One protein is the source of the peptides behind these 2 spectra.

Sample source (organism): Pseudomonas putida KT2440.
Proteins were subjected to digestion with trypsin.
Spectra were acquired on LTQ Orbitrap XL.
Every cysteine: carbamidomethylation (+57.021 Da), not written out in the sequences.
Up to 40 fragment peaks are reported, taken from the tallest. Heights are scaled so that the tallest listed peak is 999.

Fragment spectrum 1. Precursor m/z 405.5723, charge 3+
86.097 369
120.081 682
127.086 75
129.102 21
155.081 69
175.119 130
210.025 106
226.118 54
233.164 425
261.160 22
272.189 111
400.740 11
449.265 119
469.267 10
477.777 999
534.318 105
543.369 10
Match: FIGPAADVIRR, very strong
Fragment annotation: 86.097: imm(L/I), 120.081: imm(F), 127.086: int. GP-CO, 155.081: int. GP, 175.119: y1, 226.118: int. GPA, 233.164: a2, 261.160: b2, 272.189: y4++, 400.740: y7++, 449.265: y8++, 469.267: y9-NH3++, 477.777: y9++, 534.318: y10++, 543.369: y4

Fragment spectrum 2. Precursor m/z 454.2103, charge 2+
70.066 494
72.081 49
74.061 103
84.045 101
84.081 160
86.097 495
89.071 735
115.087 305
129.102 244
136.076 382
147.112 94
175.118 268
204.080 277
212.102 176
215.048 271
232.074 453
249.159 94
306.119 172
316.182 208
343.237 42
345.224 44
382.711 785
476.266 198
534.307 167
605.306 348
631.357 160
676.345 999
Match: ACAEMGIR, very strong
Fragment annotation: 84.045: imm(E-H2O), 86.097: imm(L/I), 175.118: y1, 204.080: a2, 232.074: b2, 345.224: y3, 476.266: y4, 605.306: y5, 676.345: y6

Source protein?
Biotin carboxylase (pycA, Q88C36).

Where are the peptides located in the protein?
ACAEMGIR (20-27), FIGPAADVIRR (101-111).

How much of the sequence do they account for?
The peptides cover 19 of the 471 residues, i.e. 4%.